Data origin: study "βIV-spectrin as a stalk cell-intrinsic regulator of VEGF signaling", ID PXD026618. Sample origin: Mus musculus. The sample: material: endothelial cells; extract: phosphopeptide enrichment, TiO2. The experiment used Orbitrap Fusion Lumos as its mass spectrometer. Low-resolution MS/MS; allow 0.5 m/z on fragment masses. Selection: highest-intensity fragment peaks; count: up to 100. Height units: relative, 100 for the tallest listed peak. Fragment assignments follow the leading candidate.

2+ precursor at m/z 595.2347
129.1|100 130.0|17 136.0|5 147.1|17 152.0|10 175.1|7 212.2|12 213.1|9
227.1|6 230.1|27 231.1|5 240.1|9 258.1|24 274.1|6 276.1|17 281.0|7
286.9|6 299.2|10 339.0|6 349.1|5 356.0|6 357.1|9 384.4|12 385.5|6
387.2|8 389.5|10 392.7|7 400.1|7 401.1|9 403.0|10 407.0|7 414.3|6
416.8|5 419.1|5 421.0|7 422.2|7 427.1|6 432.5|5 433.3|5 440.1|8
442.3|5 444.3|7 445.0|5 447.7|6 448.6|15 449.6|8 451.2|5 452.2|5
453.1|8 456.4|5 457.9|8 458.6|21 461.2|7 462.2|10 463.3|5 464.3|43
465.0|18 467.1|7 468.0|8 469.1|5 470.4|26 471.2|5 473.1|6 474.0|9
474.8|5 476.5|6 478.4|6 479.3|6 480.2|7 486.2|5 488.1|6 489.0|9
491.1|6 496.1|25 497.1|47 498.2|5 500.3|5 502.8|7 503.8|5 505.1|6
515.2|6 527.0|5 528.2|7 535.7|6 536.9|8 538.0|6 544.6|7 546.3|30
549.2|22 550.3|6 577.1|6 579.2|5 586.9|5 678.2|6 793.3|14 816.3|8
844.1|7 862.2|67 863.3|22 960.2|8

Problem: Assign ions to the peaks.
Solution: 147.1 -> y1+, 276.1 -> y2+, 462.2 -> y4+, 549.2 -> y5+, 793.3 -> y7+, 960.2 -> y8+, 230.1 -> b2+, 457.9 -> b8++, 129.1 -> y1-H2O+, 258.1 -> y2-H2O+, 387.2 -> y3-H2O+, 862.2 -> y8-H3PO4+, 212.2 -> b2-H2O+, 299.2 -> b3-H3PO4+, 414.3 -> b4-H3PO4+, 816.3 -> b8-H3PO4+, 546.3 -> precursor-H3PO4++, 550.3 -> y5+ iso1, 863.3 -> y8-H3PO4+ iso1

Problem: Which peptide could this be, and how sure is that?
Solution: TKS[+79.9663]DESGEEK (firm, 99%)

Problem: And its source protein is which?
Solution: La-related protein 1 (Larp1, Q6ZQ58), residues 196 to 205.

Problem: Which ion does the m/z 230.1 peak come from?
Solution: m/z 230.1 corresponds to b2+, i.e. the first 2 residues (TK), charge 1+.

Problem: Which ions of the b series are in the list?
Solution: b2 and b8.

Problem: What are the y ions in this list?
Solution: y1, y2, y4, y5, y7 and y8.